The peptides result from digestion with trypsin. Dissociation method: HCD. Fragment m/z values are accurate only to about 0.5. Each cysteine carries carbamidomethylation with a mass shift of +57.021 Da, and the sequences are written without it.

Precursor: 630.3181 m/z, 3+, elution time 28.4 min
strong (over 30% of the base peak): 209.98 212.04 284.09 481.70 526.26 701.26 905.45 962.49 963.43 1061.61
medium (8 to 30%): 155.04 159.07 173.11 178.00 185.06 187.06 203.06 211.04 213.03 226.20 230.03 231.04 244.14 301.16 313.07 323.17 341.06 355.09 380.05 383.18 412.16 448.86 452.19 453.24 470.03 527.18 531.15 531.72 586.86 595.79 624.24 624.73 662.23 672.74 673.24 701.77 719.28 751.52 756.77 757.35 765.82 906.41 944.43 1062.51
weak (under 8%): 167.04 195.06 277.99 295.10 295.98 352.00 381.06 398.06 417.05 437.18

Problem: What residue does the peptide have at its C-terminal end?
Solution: Lysine, written K.

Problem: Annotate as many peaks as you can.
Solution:
962.49,y11
701.26,y16++
526.26,y6
212.04,b3-H2O
905.45,y10
963.43,y11 isotope
284.09,y3-NH3
1061.61,y12
481.70,y11++
672.74,y15++
906.41,y10 isotope
531.15,y12++
1062.51,y12 isotope
751.52,y8
412.16,y5-NH3
244.14,y2
765.82,y17++
301.16,y3
230.03,b3
595.79,y13++

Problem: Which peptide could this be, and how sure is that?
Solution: GATEEGPGEVGPGPKPGAGPK
P(correct): 0.99

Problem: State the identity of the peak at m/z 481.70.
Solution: m/z 481.70 is identified as y11++, representing the last 11 residues (GPGPKPGAGPK), charge 2+.

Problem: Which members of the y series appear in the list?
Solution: y2, y3, y6, y8, y10, y11, y12, y13, y15, y16 and y17.